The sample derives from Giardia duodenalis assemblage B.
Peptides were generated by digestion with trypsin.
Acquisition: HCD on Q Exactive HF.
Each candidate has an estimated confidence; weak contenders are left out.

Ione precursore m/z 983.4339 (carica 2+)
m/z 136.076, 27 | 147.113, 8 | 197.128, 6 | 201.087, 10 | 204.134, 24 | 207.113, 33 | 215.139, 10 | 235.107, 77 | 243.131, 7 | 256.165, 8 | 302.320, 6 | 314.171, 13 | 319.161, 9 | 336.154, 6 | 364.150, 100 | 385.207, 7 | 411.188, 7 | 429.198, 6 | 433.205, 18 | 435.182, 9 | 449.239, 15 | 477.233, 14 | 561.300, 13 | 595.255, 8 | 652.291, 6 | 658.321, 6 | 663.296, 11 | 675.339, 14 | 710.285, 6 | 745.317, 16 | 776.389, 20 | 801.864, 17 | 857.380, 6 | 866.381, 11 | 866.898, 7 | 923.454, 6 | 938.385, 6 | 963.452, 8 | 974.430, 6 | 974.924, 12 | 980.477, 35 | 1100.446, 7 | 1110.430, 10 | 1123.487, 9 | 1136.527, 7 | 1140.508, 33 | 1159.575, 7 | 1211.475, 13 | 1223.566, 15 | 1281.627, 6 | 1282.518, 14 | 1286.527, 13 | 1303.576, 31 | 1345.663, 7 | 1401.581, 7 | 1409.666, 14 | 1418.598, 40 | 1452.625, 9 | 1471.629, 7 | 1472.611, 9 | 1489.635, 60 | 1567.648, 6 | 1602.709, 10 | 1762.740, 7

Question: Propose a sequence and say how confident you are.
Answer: YAEIADYC[Carbamidomethyl]GFTNKNDGK - 0.99

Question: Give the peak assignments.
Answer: 136.076 = imm(Y); 147.113 = y1; 201.087 = int(AE); 204.134 = y2; 207.113 = a2; 235.107 = b2; 314.171 = int(AEI); 319.161 = y3; 336.154 = a3; 364.150 = b3; 385.207 = int(AEIA); 429.198 = int(EIAD); 433.205 = y4; 449.239 = a4; 477.233 = b4; 561.300 = y5; 652.291 = y11++; 658.321 = y6-NH3; 663.296 = b6; 675.339 = y6; 745.317 = y13++; 776.389 = y7; 801.864 = y14++; 857.380 = y15-H2O++; 866.381 = y15++; 923.454 = y8; 963.452 = y9-NH3; 974.430 = parent-H2O++; 974.924 = parent-NH3++; 980.477 = y9; 1123.487 = y10-NH3; 1140.508 = y10; 1303.576 = y11; 1401.581 = y12-NH3; 1418.598 = y12; 1471.629 = y13-H2O; 1472.611 = y13-NH3; 1489.635 = y13; 1602.709 = y14; 1762.740 = b15
Looks chimeric with: QASLDGLATGDVEDGGSSC[Carbamidomethyl]K (2+, m/z 983.93): 938.385 = y9; 1110.430 = y11; 1211.475 = y12; 1282.518 = y13; 1452.625 = y15; 1567.648 = y16